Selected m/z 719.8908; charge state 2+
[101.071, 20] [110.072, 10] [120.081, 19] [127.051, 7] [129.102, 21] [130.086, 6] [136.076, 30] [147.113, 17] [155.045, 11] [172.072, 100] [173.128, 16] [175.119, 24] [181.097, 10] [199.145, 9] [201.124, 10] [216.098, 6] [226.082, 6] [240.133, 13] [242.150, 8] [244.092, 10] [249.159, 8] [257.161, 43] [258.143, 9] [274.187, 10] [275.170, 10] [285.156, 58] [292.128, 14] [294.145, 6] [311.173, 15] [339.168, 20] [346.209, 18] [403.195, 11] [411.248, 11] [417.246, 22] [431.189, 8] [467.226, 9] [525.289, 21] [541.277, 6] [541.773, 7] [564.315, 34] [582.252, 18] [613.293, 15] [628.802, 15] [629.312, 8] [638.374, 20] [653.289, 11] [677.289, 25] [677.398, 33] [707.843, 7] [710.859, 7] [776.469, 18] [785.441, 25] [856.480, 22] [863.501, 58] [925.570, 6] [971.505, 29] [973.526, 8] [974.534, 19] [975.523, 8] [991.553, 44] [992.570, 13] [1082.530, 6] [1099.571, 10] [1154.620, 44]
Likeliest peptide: GNIYQSVIFAAQK
Confidence: 0.99
Mods: none | Chemical formula: C66H103N17O19 | Theoretical neutral mass: 1437.7616 Da | Explained intensity: 57% | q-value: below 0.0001 | From protein: Tetracyclin repressor-like C-terminal domain-containing protein (Pden_4026, A1B998) | Observed mass: 1437.767 Da | Order not shown by the fragments: G1-N2
Assignments: {"imm. Q": 101.071, "imm. F": 120.081, "y1-H2O+": 129.102, "y1-NH3+": 130.086, "imm. Y": 136.076, "y1+": 147.113, "b2-NH3+": 155.045, "b2+": 172.072, "int. QS": 216.098, "a3+": 257.161, "y2-NH3+": 258.143, "y2+": 275.170, "b3+": 285.156, "int. YQ": 292.128, "y3+": 346.209, "y4+": 417.246, "b4-NH3+": 431.189, "y5+": 564.315, "y6+": 677.398, "y7+": 776.469, "y8+": 863.501, "y9-NH3+": 974.534, "y9+": 991.553, "y10+": 1154.620}

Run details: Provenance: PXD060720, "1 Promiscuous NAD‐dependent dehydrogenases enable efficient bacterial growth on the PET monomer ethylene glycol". The biological material was derived from Paracoccus denitrificans SD1. Sample conditions: material: cells. Protein digestion was performed with trypsin. Fragmentation by HCD; spectra measured on Orbitrap Exploris 480.